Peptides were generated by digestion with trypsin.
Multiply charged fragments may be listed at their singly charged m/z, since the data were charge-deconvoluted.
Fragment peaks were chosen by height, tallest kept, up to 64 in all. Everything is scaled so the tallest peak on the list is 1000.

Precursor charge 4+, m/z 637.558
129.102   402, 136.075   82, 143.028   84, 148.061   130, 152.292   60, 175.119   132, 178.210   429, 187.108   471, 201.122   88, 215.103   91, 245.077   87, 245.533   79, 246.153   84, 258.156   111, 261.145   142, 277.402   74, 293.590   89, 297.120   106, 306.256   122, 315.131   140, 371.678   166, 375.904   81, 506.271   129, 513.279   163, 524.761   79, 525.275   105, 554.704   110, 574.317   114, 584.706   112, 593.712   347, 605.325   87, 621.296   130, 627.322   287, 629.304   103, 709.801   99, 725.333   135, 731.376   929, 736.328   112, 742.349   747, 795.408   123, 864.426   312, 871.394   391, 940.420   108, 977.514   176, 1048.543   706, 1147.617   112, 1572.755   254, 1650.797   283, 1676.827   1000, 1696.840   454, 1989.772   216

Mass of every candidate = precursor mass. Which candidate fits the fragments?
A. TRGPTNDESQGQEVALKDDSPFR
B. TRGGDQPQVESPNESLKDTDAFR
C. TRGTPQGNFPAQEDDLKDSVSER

Option A: TRGPTNDESQGQEVALKDDSPFR. Matched b and y ions by option: 18 for A, 2 for B and 5 for C.

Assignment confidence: 0.99
What each peak is:
ion	m/z
y1	175.119
y4	506.271
y5	621.296
y6	736.328
y7	864.426
y8	977.514
y9	1048.543
y10	1147.617
y10(2+)	574.317
y13(2+)	731.376
y14(2+)	795.408
y15	1676.827
b2	258.156
b5	513.279
b6	627.322
b7	742.349
b7(2+)	371.678
b8	871.394
y14-17	1572.755
b7-17	725.333
b9-18	940.420
DE internal	245.077
GQE-18 internal	297.120
GQE internal	315.131